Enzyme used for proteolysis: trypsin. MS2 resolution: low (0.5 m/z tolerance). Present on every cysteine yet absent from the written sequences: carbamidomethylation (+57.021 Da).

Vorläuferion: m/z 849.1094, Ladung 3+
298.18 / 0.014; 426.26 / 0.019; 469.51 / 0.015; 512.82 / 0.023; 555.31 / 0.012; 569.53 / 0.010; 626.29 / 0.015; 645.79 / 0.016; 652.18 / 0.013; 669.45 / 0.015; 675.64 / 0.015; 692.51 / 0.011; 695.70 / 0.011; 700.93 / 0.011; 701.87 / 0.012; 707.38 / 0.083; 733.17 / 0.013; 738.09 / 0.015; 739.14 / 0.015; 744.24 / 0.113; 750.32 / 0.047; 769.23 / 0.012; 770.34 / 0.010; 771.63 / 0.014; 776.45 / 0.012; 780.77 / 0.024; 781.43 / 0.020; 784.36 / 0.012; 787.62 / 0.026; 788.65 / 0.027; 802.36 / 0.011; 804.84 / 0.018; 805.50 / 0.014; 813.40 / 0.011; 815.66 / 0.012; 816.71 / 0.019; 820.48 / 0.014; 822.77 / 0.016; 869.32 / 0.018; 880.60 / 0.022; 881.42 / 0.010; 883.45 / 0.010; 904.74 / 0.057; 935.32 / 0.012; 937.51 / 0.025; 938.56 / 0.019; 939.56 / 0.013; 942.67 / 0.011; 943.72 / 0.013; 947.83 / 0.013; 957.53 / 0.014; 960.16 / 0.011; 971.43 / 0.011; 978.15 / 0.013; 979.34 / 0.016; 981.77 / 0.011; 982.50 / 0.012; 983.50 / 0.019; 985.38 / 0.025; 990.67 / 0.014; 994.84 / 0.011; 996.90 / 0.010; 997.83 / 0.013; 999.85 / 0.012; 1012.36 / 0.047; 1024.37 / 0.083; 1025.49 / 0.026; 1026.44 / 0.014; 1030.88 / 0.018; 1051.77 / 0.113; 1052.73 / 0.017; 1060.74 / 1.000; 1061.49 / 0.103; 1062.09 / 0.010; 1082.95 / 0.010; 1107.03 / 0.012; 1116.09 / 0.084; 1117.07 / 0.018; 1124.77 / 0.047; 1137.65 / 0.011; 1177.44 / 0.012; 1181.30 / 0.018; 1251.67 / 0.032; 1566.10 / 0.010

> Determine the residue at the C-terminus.
Lysine (K).

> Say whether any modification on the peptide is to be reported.
The answer is no.

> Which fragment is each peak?
880.60 y8
937.51 y9
1024.37 y10
512.82 y10++
1251.67 y12
780.77 y15++
904.74 y17++
1012.36 y19++
1060.74 y20++
707.38 y20+++
1124.77 y21++
750.32 y21+++
985.38 b9
1051.77 y20-H2O++
744.24 y21-H2O+++
881.42 y8 isotope
1025.49 y10 isotope

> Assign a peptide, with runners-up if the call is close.
ALIQPSQCSPLVNISGPLDHSSPK
Estimated confidence: 99%
Alternatives: none